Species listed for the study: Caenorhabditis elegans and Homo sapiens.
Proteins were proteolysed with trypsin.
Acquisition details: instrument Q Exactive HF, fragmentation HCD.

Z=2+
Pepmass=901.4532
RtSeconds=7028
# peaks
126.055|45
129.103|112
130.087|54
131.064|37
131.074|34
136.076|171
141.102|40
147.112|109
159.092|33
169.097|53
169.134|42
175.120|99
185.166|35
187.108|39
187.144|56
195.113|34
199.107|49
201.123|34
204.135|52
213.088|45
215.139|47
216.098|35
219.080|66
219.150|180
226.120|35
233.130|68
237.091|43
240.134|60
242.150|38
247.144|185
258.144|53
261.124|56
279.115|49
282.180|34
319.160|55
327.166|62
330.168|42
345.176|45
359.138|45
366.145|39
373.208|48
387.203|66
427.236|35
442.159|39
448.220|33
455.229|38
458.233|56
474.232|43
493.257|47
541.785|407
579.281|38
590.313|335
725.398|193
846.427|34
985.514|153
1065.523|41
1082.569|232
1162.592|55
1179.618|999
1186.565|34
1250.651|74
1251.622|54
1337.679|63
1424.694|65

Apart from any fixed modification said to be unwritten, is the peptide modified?
The answer is no.

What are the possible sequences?
1. VFMSSAPPPYPGIGPER 99%

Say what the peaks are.
ion	m/z
imm. Y	136.08
internal AP-CO	141.10
internal AP	169.10
y1	175.12
internal PP	195.11
internal MS	219.08
a2	219.15
internal PY-CO	233.13
b2	247.14
internal PY	261.12
internal FM	279.12
internal PPPY	455.23
y4	458.23
y9^2+	493.26
y10^2+	541.79
y11^2+	590.31
y7	725.40
y9	985.51
y10-NH3	1065.52
y10	1082.57
y11-NH3	1162.59
y11	1179.62
y12	1250.65
y13	1337.68
y14	1424.69

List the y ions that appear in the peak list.
y1, y4, y7, y9, y10, y11, y12, y13 and y14.